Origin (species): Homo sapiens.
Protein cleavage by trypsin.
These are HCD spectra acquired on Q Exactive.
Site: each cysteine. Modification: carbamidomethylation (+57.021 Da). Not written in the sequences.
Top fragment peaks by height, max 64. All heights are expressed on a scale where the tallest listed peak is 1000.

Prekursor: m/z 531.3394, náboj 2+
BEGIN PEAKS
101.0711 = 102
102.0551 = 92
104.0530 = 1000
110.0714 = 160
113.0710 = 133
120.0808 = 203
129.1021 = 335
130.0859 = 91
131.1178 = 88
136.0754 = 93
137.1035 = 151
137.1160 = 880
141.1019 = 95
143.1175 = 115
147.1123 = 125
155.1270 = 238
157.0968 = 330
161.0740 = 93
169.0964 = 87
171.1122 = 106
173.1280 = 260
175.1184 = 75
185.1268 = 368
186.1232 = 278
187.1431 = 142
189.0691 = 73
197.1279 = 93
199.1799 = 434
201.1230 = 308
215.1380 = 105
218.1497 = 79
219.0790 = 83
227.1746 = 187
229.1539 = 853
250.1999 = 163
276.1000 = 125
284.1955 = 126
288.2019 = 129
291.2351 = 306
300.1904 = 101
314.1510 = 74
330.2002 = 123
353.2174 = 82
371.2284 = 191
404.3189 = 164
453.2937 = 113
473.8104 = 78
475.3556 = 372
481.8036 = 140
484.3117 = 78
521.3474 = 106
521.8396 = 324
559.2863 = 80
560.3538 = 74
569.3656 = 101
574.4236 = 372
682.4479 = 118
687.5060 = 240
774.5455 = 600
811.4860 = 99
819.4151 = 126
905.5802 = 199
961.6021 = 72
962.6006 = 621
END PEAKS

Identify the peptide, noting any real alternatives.
VGMSLVALK(+8)K(+8)
Posterior probability: 0.99

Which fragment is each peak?
155.1270 [y1+], 291.2351 [y2+], 404.3189 [y3+], 475.3556 [y4+], 574.4236 [y5+], 687.5060 [y6+], 774.5455 [y7+], 905.5802 [y8+], 453.2937 [y8++], 962.6006 [y9+], 481.8036 [y9++], 157.0968 [b2+], 137.1160 [y1-H2O+], 129.1021 [a2+], 276.1000 [internal GMS], 284.1955 [internal LVA], 300.1904 [internal SLV], 371.2284 [internal SLVA], 104.0530 [immonium M]

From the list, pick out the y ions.
y1, y2, y3, y4, y5, y6, y7, y8 and y9.

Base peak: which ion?
m/z 104.0530 is immonium M: the immonium ion of methionine.

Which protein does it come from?
Histone H1t (H1-6, P22492), residues 59 to 68.

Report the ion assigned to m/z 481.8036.
Peak m/z 481.8036 -> y9++: the last 9 residues (GMSLVALKK), charge 2+.